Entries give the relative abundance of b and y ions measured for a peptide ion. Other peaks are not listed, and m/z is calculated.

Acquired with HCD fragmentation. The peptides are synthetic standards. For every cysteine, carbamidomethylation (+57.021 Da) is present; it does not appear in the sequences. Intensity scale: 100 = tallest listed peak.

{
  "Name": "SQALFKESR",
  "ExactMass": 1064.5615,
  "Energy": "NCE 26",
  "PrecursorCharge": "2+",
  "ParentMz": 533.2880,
  "MZ": [175.1190, 216.0979, 262.1510, 287.1350, 333.6821, 390.2242, 391.1936, 400.2191, 425.7427, 489.7720, 519.2885, 547.2875, 666.3569, 675.3824, 779.4410, 804.4250, 850.4781, 891.4570],
  "rel": [5, 88, 55, 83, 3, 9, 19, 22, 62, 12, 49, 9, 89, 2, 54, 25, 100, 2],
  "annotation": ["y1", "b2", "y2", "b3", "y5 2+", "y6 2+", "y3", "b4", "y7 2+", "y8 2+", "y4", "b5", "y5", "b6", "y6", "b7", "y7", "b8"]
}

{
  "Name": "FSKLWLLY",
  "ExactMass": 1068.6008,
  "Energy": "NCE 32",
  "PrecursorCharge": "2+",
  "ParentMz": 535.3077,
  "MZ": [182.0812, 235.1077, 295.1652, 363.2027, 476.2867, 662.3661, 775.4501, 835.5076, 888.5342, 922.5397],
  "rel": [100, 5, 39, 9, 21, 34, 81, 6, 16, 10],
  "annotation": ["y1", "b2", "y2", "b3", "b4", "b5", "b6", "y6", "b7", "y7"]
}

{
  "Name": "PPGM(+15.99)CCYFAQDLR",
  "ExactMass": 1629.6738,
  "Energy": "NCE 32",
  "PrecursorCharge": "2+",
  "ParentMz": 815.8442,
  "MZ": [175.1190, 195.1128, 252.1343, 288.2030, 399.1697, 403.2299, 531.2885, 559.2003, 602.3256, 616.7630, 690.2807, 719.2310, 749.3940, 767.3178, 882.2943, 912.4574, 1029.3627, 1072.4880, 1100.3998, 1232.5187, 1343.4854, 1379.5541, 1436.5756, 1533.6283],
  "rel": [12, 3, 3, 100, 3, 6, 5, 1, 14, 2, 1, 1, 16, 26, 2, 15, 3, 14, 2, 15, 12, 1, 4, 2],
  "annotation": ["y1", "b2", "b3", "y2", "b4", "y3", "y4", "b5", "y5", "y9 2+", "y10 2+", "b6", "y6", "y12 2+", "b7", "y7", "b8", "y8", "b9", "y9", "b11", "y10", "y11", "y12"]
}

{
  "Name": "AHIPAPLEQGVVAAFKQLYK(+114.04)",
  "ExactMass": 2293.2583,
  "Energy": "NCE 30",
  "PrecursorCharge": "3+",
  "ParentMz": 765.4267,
  "MZ": [209.1033, 261.1557, 294.1686, 322.1874, 415.2320, 424.2191, 479.2613, 490.2773, 506.2847, 507.7720, 537.3031, 541.8033, 557.3062, 591.3375, 606.8404, 642.3589, 665.3617, 669.3824, 677.8775, 700.4141, 751.4117, 793.4567, 829.4567, 879.4885, 903.0015, 936.0305, 938.5200, 940.5251, 957.5153, 987.0464, 1011.5622, 1014.5367, 1017.5622, 1043.5884, 1082.5994, 1113.6051, 1181.6677, 1212.6736, 1280.7361, 1283.7107, 1337.7576, 1501.8162],
  "rel": [100, 44, 1, 99, 6, 30, 4, 11, 2, 30, 6, 3, 14, 6, 6, 6, 6, 3, 2, 9, 5, 15, 10, 2, 23, 5, 5, 17, 7, 60, 21, 24, 4, 11, 32, 16, 23, 4, 3, 3, 5, 3],
  "annotation": ["b2", "y1", "b6 2+", "b3", "b8 2+", "y2", "b9 2+", "b5", "y7 2+", "b10 2+", "y3", "y8 2+", "b11 2+", "y9 2+", "b12 2+", "b13 2+", "y4", "y11 2+", "b14 2+", "b7", "b15 2+", "y5", "b8", "b17 2+", "y15 2+", "b18 2+", "y16 2+", "y6", "b9", "y17 2+", "y7", "b10", "b19 2+", "y18 2+", "y8", "b11", "y9", "b12", "y10", "b13", "y11", "b15"]
}

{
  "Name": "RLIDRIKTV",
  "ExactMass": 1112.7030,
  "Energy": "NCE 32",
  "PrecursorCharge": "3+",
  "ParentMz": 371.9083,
  "MZ": [118.0863, 219.1339, 270.1924, 308.7107, 327.7059, 347.2289, 383.2765, 384.2480, 422.7662, 448.2954, 498.3035, 498.8193, 731.4410, 767.4886, 844.5251],
  "rel": [23, 11, 16, 3, 53, 2, 9, 13, 1, 100, 36, 10, 2, 2, 1],
  "annotation": ["y1", "y2", "b2", "y5 2+", "b5 2+", "y3", "b3", "b6 2+", "y7 2+", "b7 2+", "b4", "b8 2+", "y6", "b6", "y7"]
}

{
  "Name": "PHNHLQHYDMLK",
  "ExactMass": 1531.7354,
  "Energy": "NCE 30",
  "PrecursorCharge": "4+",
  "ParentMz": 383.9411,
  "MZ": [147.1128, 235.1190, 243.6140, 260.1969, 288.8123, 300.1561, 349.1619, 364.1854, 381.5091, 391.2374, 403.6969, 432.7148, 479.2348, 486.2208, 506.2643, 524.2682, 571.7599, 592.7977, 599.3049, 669.3276, 727.3634, 806.3865, 1047.5292],
  "rel": [80, 63, 7, 41, 2, 4, 29, 15, 68, 30, 17, 30, 29, 23, 51, 9, 100, 9, 15, 26, 26, 17, 2],
  "annotation": ["y1", "b2", "b4 2+", "y2", "b7 3+", "b5 2+", "b3", "b6 2+", "b9 3+", "y3", "y6 2+", "b7 2+", "y11 3+", "b4", "y4", "y8 2+", "b9 2+", "y9 2+", "b5", "y5", "b6", "y6", "y8"]
}

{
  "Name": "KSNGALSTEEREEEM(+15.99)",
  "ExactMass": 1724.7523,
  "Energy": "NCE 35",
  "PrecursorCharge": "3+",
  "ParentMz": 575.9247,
  "MZ": [166.0532, 216.1343, 286.1635, 295.0958, 329.6796, 330.1772, 387.1987, 458.2358, 509.2460, 571.3198, 587.2966, 651.8179, 658.3519, 709.2821, 716.3392, 759.3995, 780.8605, 838.3247, 888.4421, 967.3673, 1068.4150, 1155.4470],
  "rel": [100, 5, 2, 8, 2, 3, 6, 35, 1, 28, 8, 7, 9, 7, 27, 5, 31, 12, 2, 9, 4, 2],
  "annotation": ["y1", "b2", "b6 2+", "y2", "b7 2+", "b3", "b4", "b5", "b10 2+", "b6", "b11 2+", "b12 2+", "b7", "y5", "b13 2+", "b8", "b14 2+", "y6", "b9", "y7", "y8", "y9"]
}

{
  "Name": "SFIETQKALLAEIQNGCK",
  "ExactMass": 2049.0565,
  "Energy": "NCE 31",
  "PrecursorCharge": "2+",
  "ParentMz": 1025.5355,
  "MZ": [147.1128, 235.1077, 307.1435, 348.1918, 364.1649, 477.2344, 478.2079, 578.2820, 606.2664, 706.3406, 719.3505, 834.4356, 848.3931, 905.4727, 919.4302, 1032.5143, 1131.6409, 1145.5983, 1216.6354, 1344.7303],
  "rel": [25, 100, 33, 58, 58, 33, 67, 33, 42, 25, 50, 8, 42, 50, 67, 50, 8, 42, 50, 25],
  "annotation": ["y1", "b2", "y2", "b3", "y3", "b4", "y4", "b5", "y5", "b6", "y6", "b7", "y7", "b8", "y8", "y9", "b10", "y10", "y11", "y12"]
}

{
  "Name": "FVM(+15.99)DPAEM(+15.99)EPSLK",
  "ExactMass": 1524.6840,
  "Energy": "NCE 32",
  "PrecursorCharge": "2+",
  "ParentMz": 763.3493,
  "MZ": [147.1128, 247.1441, 260.1969, 347.2289, 394.1795, 444.2816, 509.2497, 573.3243, 640.2809, 720.3597, 806.3389, 849.4022, 920.4393, 1017.4921, 1132.5190, 1279.5544],
  "rel": [8, 41, 6, 6, 18, 64, 36, 9, 5, 15, 1, 15, 15, 100, 29, 12],
  "annotation": ["y1", "b2", "y2", "y3", "b3", "y4", "y9 2+", "y5", "y11 2+", "y6", "b7", "y7", "y8", "y9", "y10", "y11"]
}

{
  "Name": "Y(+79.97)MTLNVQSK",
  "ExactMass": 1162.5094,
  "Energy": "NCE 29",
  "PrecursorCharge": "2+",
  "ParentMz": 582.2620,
  "MZ": [147.1128, 234.1448, 344.7030, 362.2034, 375.0774, 461.2718, 476.1251, 575.3148, 688.3988, 703.2521, 789.4465, 802.3205, 920.4870],
  "rel": [9, 19, 2, 17, 21, 18, 25, 49, 43, 4, 100, 4, 7],
  "annotation": ["y1", "y2", "y6 2+", "y3", "b2", "y4", "b3", "y5", "y6", "b5", "y7", "b6", "y8"]
}

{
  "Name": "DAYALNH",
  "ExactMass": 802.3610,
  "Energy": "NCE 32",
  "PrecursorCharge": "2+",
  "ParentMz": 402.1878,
  "MZ": [156.0768, 187.0713, 270.1197, 309.1557, 350.1347, 383.2037, 454.2408, 617.3042],
  "rel": [100, 26, 69, 3, 5, 35, 71, 20],
  "annotation": ["y1", "b2", "y2", "y5 2+", "b3", "y3", "y4", "y5"]
}

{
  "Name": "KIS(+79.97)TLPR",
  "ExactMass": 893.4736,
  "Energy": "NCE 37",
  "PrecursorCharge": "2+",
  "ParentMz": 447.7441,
  "MZ": [175.1190, 242.1863, 272.1717, 385.2558, 486.3035, 653.3018],
  "rel": [100, 31, 73, 22, 92, 8],
  "annotation": ["y1", "b2", "y2", "y3", "y4", "y5"]
}